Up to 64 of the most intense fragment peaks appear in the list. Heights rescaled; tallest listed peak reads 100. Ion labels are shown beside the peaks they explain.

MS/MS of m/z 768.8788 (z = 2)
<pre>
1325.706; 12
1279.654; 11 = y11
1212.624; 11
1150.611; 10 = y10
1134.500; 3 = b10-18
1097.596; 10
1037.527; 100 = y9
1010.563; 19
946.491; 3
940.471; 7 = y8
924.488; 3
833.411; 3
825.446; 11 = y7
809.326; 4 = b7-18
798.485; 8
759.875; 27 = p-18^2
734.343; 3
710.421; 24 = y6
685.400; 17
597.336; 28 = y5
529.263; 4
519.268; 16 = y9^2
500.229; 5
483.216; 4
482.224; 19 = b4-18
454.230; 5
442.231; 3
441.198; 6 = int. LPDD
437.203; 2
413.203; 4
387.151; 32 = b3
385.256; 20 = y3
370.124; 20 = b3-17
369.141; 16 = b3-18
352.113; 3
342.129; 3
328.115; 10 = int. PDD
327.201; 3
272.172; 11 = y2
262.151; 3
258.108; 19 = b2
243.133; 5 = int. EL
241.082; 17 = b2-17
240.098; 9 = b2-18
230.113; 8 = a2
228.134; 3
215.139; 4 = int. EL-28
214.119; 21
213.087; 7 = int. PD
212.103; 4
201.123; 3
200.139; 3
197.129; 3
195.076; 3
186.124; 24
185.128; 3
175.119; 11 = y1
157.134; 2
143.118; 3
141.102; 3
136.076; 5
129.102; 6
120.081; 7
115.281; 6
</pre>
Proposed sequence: QEELPDDLPDLPR
Estimated confidence: confident, 99%
Modified residues: none | Calculated monoisotopic mass: 1535.7468 Da | Intensity explained: 67% | Bonds covered: 10 of 12 | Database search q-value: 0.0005 | Measured neutral mass: 1535.743 Da | Residues whose order the peaks leave open: Q1-E2, P9-D10

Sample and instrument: Sample details: organism: Synechococcus; treatment: cyanophage infection. Cleavage enzyme: trypsin. Recorded with HCD fragmentation (instrument: Q Exactive).